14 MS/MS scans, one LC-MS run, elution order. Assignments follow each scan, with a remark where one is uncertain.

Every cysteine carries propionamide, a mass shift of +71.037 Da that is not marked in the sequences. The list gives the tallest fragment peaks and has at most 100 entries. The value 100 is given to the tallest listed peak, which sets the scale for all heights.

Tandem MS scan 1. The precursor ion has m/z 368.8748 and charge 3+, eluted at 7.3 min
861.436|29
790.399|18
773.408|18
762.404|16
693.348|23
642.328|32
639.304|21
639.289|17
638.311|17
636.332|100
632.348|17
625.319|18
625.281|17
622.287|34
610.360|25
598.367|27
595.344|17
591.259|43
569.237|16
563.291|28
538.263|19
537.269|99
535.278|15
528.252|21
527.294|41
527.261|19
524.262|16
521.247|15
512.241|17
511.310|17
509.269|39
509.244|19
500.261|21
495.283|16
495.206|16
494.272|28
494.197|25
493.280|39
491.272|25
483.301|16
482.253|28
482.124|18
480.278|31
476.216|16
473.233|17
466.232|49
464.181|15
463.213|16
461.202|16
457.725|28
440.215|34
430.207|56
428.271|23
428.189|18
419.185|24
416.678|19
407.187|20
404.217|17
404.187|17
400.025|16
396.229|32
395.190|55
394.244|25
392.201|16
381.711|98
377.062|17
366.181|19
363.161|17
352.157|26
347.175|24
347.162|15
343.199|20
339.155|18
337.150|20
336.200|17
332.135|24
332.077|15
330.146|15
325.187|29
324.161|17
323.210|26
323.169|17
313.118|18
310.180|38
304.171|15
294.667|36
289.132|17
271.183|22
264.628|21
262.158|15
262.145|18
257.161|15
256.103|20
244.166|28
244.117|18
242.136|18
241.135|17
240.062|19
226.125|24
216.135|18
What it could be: not identified

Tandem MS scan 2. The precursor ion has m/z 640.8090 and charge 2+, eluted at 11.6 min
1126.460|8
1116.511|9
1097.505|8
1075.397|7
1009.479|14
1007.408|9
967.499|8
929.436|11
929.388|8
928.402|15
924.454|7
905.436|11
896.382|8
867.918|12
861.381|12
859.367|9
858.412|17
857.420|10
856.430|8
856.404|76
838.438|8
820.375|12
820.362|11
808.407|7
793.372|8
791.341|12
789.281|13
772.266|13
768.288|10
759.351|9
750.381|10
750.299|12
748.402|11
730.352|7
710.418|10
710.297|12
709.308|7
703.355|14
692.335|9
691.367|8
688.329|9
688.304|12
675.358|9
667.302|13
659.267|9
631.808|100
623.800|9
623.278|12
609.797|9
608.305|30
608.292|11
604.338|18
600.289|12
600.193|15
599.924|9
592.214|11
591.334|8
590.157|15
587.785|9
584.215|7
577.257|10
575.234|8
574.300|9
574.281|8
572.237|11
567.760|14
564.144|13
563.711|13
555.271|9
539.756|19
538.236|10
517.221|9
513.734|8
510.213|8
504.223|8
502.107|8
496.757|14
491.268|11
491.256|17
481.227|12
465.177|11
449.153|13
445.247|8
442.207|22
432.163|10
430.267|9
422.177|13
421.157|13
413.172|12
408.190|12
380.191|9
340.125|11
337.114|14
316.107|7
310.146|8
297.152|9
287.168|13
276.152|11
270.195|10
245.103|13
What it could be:
1. QPAQPADEPAEK: about even
Assignments: 276.152 y2; 688.304 y6; 759.351 y7; 856.404 y8; 297.152 b3; 555.271 y5-H2O; 567.760 y11-H2O++; 408.190 b4-NH3; 820.362 b8-NH3; 1116.511 b11-H2O; 631.808 p-H2O++; 510.213 PADEP internal

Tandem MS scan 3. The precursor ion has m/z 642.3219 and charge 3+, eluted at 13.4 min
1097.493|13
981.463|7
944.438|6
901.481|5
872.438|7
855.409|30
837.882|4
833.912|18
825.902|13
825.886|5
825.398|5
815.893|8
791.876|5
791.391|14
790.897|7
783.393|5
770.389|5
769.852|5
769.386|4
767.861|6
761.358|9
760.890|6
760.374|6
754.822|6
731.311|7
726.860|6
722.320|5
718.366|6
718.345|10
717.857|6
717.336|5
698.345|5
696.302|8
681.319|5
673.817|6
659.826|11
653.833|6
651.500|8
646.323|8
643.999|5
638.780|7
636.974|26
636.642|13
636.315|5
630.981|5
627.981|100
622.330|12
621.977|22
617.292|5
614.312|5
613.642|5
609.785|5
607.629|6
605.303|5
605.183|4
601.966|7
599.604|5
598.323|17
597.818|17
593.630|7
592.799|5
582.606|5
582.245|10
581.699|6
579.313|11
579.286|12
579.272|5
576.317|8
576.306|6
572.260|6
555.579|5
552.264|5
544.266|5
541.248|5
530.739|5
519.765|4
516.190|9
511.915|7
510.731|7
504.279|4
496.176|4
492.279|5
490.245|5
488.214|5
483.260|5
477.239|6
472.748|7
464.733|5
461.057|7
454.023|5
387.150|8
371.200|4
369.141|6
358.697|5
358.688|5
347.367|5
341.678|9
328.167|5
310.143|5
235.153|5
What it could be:
1. SKEEQELHDIHSTR(+0.98)SK: highly likely
Calculated monoisotopic mass: 1923.9286 Da | Precursor error: +7.9 ppm | Bond coverage: 8 of 15 | Order not fixed by the main ion series: S1-K2, E4-E6, L7-H8, D9-I10, R14-K16
Assignments: 492.279 y4; 579.313 y5; 358.688 y6++; 472.748 y8++; 597.818 y10++; 790.897 y13++; 855.409 y14++; 731.311 b6; 981.463 b8; 605.303 b10++; 673.817 b11++; 717.336 b12++; 767.861 b13++; 653.833 y11-NH3++; 717.857 y12-NH3++; 837.882 b14-NH3++; 636.315 p-H2O+++; 636.642 p-NH3+++; 598.323 y10++ isotope; 636.974 p-NH3+++ isotope

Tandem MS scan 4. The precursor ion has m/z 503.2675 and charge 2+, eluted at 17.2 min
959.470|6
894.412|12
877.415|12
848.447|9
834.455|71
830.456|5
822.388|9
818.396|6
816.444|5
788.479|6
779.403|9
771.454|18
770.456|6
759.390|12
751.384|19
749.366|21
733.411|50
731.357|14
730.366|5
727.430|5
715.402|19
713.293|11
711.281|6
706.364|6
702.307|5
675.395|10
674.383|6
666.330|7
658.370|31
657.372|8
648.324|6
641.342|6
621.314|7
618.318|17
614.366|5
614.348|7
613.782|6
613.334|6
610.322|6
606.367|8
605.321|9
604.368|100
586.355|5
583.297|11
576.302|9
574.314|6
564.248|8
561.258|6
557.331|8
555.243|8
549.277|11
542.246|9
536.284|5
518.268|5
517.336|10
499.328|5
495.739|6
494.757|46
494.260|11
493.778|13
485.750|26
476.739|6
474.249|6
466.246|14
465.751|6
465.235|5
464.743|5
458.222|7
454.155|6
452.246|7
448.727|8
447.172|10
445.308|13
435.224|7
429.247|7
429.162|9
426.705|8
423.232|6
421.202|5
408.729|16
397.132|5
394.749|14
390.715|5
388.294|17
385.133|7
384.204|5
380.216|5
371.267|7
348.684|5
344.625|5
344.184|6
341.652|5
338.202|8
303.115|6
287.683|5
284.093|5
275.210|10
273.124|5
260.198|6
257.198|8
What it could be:
1. GNTESELKK: almost certain
Calculated monoisotopic mass: 1004.5138 Da | Precursor error: +6.6 ppm | Bond coverage: 6 of 8 | Termini: one end was not made by the enzyme | Order not fixed by the main ion series: G1-N2
Assignments: 275.210 y2; 388.294 y3; 517.336 y4; 604.368 y5; 733.411 y6; 834.455 y7; 273.124 b3; 257.198 y2-H2O; 371.267 y3-NH3; 499.328 y4-H2O; 586.355 y5-H2O; 715.402 y6-H2O; 816.444 y7-H2O; 408.729 y7-H2O++; 465.751 y8-H2O++; 466.246 y8-NH3++; 385.133 b4-NH3; 421.202 b8-H2O++; 494.260 p-H2O++; 494.757 p-NH3++; 447.172 TESE internal

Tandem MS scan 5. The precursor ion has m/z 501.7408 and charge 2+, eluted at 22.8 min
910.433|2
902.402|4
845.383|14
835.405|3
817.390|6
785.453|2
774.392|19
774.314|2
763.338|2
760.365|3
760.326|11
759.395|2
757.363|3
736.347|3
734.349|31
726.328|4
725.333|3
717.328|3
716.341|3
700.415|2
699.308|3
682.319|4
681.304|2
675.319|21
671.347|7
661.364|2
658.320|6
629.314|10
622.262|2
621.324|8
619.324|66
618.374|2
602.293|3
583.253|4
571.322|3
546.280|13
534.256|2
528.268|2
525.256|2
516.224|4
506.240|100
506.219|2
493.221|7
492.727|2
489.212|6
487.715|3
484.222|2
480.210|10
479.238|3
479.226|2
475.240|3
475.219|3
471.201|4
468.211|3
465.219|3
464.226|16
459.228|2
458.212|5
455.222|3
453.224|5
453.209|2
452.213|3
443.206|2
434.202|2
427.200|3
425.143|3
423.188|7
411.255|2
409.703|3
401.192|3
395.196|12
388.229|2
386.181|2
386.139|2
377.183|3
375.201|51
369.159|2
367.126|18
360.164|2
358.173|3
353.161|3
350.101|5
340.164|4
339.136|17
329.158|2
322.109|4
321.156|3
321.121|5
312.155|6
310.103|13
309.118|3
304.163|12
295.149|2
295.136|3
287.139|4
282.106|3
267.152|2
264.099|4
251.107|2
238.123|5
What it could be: no confident match

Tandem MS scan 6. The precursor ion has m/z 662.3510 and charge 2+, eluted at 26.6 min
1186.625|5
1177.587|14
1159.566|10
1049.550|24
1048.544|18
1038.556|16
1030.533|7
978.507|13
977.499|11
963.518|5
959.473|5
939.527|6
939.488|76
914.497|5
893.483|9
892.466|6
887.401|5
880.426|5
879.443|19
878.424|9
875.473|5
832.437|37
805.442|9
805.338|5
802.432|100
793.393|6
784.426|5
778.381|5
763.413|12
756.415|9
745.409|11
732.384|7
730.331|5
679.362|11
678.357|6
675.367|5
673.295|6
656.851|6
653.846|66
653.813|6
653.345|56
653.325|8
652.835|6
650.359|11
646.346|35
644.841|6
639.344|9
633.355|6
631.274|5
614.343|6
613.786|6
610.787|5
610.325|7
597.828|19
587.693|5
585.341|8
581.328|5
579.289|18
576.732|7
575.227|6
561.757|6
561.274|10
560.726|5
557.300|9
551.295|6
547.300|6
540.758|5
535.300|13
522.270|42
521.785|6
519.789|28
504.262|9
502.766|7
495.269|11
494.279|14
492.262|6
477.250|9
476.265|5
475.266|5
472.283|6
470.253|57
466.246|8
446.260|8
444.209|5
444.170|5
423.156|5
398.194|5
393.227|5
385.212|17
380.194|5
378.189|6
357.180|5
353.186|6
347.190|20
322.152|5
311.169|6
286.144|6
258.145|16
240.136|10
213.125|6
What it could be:
1. EGVVHGVAT(+27.99)VAEK: highly likely
Calculated monoisotopic mass: 1322.6830 Da | Precursor error: +3.3 ppm | Bond coverage: 10 of 12 | Order not fixed by the main ion series: G2-V3, A8-T9
Assignments: 347.190 y3; 446.260 y4; 646.346 y6; 745.409 y7; 802.432 y8; 939.488 y9; 470.253 y9++; 1038.556 y10; 519.789 y10++; 597.828 y12++; 286.144 b3; 385.212 b4; 522.270 b5; 579.289 b6; 678.357 b7; 878.424 b9; 977.499 b10; 1048.544 b11; 1177.587 b12; 557.300 y5-H2O; 784.426 y8-H2O; 504.262 b5-H2O; 561.274 b6-H2O; 1030.533 b11-H2O; 1159.566 b12-H2O; 258.145 a3; 551.295 a6; 650.359 a7; 653.345 p-H2O++; 653.846 p-NH3++; 357.180 GVAT(+27.99) internal; 393.227 GVVH internal; 978.507 b10 isotope

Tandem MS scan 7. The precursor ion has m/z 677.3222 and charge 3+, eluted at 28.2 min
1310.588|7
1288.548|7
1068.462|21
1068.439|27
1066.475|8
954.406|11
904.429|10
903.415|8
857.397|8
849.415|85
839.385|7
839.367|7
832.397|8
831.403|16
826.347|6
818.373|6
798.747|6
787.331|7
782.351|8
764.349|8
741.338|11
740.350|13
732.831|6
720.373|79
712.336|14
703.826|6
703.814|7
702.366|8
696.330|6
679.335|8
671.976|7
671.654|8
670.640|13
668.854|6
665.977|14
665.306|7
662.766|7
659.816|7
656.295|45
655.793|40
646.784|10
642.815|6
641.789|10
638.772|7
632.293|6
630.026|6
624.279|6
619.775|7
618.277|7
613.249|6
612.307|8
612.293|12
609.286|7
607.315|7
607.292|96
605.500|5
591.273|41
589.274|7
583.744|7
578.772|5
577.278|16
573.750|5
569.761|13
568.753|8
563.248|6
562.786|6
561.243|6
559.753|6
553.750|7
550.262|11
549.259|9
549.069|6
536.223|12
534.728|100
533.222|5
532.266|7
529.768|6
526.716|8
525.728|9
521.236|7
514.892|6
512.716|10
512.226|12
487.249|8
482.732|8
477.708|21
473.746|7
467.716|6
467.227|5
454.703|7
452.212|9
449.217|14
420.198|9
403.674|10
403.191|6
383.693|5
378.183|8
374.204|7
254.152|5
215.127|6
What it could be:
1. TGVHHYSGN(+0.98)NIELGTACGK: almost certain
Calculated monoisotopic mass: 2028.9323 Da | Precursor error: +6.1 ppm | Bond coverage: 12 of 18 | Order not fixed by the main ion series: T1-H4, Y6-S7, C17-K19
Assignments: 378.183 y3; 449.217 y4; 550.262 y5; 607.292 y6; 720.373 y7; 849.415 y8; 818.373 y15++; 532.266 b5; 782.351 b7; 839.385 b8; 420.198 b8++; 954.406 b9; 477.708 b9++; 1068.439 b10; 534.728 b10++; 591.273 b11++; 1310.588 b12; 655.793 b12++; 712.336 b13++; 589.274 y6-H2O; 702.366 y7-H2O; 831.403 y8-H2O; 832.397 y8-NH3; 529.768 y10-H2O++; 741.338 y14-NH3++; 764.349 b7-H2O; 525.728 b10-H2O++; 646.784 b12-H2O++; 703.826 b13-NH3++; 671.654 p-NH3+++; 656.295 b12++ isotope

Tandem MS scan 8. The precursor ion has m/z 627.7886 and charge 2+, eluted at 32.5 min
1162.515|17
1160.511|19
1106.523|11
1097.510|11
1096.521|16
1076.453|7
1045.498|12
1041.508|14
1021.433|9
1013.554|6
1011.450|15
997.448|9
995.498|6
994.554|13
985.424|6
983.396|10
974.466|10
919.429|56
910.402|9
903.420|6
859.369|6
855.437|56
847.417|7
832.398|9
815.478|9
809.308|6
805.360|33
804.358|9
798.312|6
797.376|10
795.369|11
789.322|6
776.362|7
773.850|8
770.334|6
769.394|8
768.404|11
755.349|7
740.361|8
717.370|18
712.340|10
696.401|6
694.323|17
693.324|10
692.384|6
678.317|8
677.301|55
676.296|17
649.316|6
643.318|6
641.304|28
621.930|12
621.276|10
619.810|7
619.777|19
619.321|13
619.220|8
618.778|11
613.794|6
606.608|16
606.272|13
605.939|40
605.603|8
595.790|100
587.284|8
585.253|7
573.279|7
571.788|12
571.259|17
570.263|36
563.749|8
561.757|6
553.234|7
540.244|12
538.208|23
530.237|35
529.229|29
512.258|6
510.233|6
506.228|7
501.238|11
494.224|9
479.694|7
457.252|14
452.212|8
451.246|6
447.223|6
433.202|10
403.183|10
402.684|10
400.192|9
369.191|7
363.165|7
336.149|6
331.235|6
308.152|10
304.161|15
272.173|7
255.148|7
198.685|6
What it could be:
1. (+27.99)-HWADM(+15.99)LANPR: less likely
Assignments: 272.173 y2; 457.252 y4; 717.370 y6; 832.398 y7; 903.420 y8; 538.208 b4; 798.312 b6; 983.396 b8; 255.148 y2-NH3; 369.191 y3-NH3; 768.404 y7-CH4SO; 805.360 b7-CH4SO; 595.790 p-CH4SO++; 618.778 p-H2O++

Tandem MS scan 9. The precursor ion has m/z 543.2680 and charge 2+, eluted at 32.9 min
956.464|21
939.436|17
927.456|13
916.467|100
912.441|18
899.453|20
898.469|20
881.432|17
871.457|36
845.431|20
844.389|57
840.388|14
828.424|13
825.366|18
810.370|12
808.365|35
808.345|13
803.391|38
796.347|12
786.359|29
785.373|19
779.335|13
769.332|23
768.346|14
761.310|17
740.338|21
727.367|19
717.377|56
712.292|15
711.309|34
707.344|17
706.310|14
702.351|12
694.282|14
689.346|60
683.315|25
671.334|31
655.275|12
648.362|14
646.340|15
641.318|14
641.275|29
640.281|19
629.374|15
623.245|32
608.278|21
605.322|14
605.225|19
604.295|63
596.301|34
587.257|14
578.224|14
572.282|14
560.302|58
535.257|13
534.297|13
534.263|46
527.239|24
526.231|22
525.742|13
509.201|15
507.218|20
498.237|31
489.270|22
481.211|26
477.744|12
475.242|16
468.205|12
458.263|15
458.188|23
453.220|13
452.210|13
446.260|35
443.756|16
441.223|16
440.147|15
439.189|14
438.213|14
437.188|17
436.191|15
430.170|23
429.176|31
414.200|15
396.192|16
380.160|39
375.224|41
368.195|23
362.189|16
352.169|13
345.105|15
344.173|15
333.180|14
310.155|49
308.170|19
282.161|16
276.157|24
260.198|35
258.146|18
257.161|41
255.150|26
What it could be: unassigned

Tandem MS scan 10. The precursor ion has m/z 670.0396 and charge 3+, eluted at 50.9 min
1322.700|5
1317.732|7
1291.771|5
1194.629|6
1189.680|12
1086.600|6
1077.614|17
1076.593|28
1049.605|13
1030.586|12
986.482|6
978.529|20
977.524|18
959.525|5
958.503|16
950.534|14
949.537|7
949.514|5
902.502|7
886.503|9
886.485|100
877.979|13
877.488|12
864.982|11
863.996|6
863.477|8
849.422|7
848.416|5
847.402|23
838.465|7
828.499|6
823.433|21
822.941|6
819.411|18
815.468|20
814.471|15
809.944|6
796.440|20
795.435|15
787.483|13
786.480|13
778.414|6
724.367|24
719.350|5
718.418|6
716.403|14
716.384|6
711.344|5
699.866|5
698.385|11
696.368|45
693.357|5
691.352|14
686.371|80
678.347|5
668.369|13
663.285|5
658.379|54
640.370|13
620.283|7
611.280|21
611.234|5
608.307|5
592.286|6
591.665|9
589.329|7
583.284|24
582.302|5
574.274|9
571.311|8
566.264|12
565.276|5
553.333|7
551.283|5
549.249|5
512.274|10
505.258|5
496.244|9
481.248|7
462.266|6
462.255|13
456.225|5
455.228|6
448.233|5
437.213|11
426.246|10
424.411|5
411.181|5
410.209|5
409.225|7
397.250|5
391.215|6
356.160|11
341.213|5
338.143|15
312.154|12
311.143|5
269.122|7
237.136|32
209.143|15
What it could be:
1. HVPGGGSVQIVYKPVDLS(+27.99)K: more likely than not
Assignments: 589.329 y5; 686.371 y6; 814.471 y7; 977.524 y8; 1076.593 y9; 1189.680 y10; 1317.732 y11; 886.485 y17++; 237.136 b2; 391.215 b4; 448.233 b5; 505.258 b6; 592.286 b7; 691.352 b8; 819.411 b9; 410.209 b9++; 1194.629 b12; 1322.700 b13; 571.311 y5-H2O; 668.369 y6-H2O; 959.525 y8-H2O; 877.488 y17-H2O++; 877.979 y17-NH3++; 574.274 b7-H2O; 864.982 b17-H2O++; 209.143 a2; 269.122 PGGG internal; 312.154 PVD internal; 356.160 PGGGS internal; 455.228 PGGGSV internal; 978.529 y8 isotope

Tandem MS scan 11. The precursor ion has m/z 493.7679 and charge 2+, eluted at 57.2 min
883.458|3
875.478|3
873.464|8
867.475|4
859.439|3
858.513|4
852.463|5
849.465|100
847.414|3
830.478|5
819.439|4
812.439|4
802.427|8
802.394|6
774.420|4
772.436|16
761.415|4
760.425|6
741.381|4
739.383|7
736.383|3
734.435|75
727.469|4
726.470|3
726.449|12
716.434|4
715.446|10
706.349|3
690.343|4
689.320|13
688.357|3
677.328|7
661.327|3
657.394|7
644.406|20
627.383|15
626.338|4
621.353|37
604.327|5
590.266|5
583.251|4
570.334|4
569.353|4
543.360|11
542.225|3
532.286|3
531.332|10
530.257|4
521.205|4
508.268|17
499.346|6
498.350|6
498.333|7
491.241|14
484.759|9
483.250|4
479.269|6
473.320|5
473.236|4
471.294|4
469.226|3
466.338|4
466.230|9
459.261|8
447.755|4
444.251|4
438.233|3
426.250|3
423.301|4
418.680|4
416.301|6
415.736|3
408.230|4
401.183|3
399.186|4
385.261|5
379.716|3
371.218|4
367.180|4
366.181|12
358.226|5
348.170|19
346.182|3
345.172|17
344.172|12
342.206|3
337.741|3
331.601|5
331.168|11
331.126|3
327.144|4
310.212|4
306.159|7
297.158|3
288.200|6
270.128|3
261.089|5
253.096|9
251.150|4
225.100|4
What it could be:
1. HDLIFWR: almost certain
Calculated monoisotopic mass: 985.5134 Da | Precursor error: +8.0 ppm | Bond coverage: 5 of 6 | Termini: one end was not made by the enzyme | Order not fixed by the main ion series: W6-R7
Assignments: 508.268 y3; 621.353 y4; 734.435 y5; 849.465 y6; 253.096 b2; 366.181 b3; 479.269 b4; 626.338 b5; 344.172 y2-NH3; 491.241 y3-NH3; 604.327 y4-NH3; 348.170 b3-H2O; 225.100 a2; 484.759 p-H2O++; 342.206 DLI internal

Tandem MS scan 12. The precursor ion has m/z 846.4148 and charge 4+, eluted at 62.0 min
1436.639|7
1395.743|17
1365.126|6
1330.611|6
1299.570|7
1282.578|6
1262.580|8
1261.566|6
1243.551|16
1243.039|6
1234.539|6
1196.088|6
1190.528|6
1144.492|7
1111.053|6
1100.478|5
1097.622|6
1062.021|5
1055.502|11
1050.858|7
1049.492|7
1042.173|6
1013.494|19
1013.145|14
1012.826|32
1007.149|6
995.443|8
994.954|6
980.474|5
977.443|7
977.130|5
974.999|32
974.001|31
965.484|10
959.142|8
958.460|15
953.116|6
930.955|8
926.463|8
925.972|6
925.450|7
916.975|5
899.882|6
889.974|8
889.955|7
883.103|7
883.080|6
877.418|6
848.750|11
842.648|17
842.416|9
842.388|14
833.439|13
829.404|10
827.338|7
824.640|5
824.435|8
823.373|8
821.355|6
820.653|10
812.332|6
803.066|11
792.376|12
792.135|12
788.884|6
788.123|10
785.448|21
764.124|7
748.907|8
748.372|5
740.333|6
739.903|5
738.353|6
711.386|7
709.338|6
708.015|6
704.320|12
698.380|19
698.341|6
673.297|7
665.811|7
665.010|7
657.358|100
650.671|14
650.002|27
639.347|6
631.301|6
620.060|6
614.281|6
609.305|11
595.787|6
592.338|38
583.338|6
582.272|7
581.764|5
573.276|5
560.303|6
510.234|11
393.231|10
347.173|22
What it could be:
1. AFQYVETHGEVCPAN(-17.03)WTPDSPTIKPSPAASK: more likely than not
Assignments: 560.303 y6; 657.358 y7; 785.448 y8; 393.231 y8++; 592.338 y12++; 1395.743 y14; 698.380 y14++; 748.907 y15++; 925.972 y18++; 650.002 y19+++; 708.015 y20+++; 1111.053 y21++; 803.066 y23+++; 848.750 y24+++; 925.450 y26+++; 958.460 y27+++; 1012.826 y28+++; 1055.502 y29+++; 347.173 b3; 510.234 b4; 609.305 b5; 738.353 b6; 581.764 b10++; 1261.566 b11; 631.301 b11++; 1100.478 b19++; 1243.039 b22++; 1299.570 b23++; 639.347 y7-H2O; 583.338 y12-H2O++; 739.903 y15-H2O++; 833.439 y16-NH3++; 916.975 y18-H2O++; 965.484 y19-H2O++; 1144.492 b10-H2O; 1243.551 b11-H2O; 1234.539 b22-NH3++; 1262.580 b11 isotope

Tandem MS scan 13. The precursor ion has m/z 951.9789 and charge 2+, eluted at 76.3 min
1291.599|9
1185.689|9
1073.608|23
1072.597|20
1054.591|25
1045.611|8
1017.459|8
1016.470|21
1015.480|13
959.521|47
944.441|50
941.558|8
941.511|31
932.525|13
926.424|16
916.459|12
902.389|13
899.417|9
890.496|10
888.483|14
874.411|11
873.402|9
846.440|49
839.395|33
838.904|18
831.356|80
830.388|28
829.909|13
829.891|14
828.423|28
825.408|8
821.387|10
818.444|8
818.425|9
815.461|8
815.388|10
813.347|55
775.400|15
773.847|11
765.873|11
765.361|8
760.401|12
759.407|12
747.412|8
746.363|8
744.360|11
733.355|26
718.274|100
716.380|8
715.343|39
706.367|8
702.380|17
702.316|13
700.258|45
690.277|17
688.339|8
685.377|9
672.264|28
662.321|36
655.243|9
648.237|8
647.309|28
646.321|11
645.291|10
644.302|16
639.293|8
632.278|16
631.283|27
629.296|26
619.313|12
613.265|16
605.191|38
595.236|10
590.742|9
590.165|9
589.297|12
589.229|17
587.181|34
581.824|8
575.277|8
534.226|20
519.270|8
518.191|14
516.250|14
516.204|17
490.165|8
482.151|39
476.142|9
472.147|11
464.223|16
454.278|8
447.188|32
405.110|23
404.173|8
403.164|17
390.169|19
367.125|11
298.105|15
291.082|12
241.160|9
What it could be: no confident match

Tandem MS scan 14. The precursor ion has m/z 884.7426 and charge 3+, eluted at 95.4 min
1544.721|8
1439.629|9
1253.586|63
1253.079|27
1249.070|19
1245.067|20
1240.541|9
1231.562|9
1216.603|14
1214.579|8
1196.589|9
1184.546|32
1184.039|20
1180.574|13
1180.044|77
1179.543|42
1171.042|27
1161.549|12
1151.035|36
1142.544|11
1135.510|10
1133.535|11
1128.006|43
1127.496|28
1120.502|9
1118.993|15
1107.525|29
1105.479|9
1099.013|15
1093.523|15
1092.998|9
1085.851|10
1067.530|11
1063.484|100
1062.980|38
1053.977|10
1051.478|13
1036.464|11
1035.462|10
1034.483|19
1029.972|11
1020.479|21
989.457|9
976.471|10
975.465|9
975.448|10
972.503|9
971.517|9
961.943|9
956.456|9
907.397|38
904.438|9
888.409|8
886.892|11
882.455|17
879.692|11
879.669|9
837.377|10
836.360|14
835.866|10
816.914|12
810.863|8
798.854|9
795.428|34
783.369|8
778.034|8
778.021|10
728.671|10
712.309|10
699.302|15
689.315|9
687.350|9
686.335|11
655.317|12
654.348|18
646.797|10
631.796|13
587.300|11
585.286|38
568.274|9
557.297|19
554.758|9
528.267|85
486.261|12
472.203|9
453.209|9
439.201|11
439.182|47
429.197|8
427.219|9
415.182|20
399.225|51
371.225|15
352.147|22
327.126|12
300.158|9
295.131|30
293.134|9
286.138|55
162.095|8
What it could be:
1. GVEIEGPLSTETNW(+3.99)DIAHM(+15.99)ISGFE: highly likely
Calculated monoisotopic mass: 2651.2061 Da | Precursor error: -0.1 ppm | Bond coverage: 16 of 23 | Order not fixed by the main ion series: G1-E3, P7-L8, T10-T12, N13-W14, M19-I20
Assignments: 295.131 y2; 352.147 y3; 439.182 y4; 699.302 y6; 836.360 y7; 907.397 y8; 1020.479 y9; 1135.510 y10; 1439.629 y12; 1034.483 y18++; 1062.980 y19++; 1127.496 y20++; 1184.039 y21++; 286.138 b3; 399.225 b4; 528.267 b5; 585.286 b6; 795.428 b8; 882.455 b9; 1107.525 b20++; 1151.035 b21++; 1179.543 b22++; 1253.079 b23++; 1053.977 y19-H2O++; 1118.993 y20-NH3++; 1099.013 b20-NH3++; 1142.544 b21-NH3++; 1171.042 b22-NH3++; 371.225 a4; 557.297 a6; 300.158 IEG internal; 429.197 EIEG internal; 1128.006 y20++ isotope; 1180.044 b22++ isotope; 1184.546 y21++ isotope; 1253.586 b23++ isotope

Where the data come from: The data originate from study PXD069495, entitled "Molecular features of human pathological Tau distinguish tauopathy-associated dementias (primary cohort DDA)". Sampled organism(s): Homo sapiens. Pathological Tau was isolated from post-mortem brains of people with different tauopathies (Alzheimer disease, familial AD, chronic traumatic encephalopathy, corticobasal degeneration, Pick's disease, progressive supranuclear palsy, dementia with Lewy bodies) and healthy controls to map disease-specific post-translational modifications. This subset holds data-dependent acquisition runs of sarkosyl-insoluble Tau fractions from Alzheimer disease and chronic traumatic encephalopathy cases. Conditions of this sample: material: cerebral cortex; clinical group: chronic traumatic encephalopathy; extract: sarkosyl-insoluble fraction. Proteins were subjected to digestion with trypsin. Acquisition instrument: timsTOF Pro.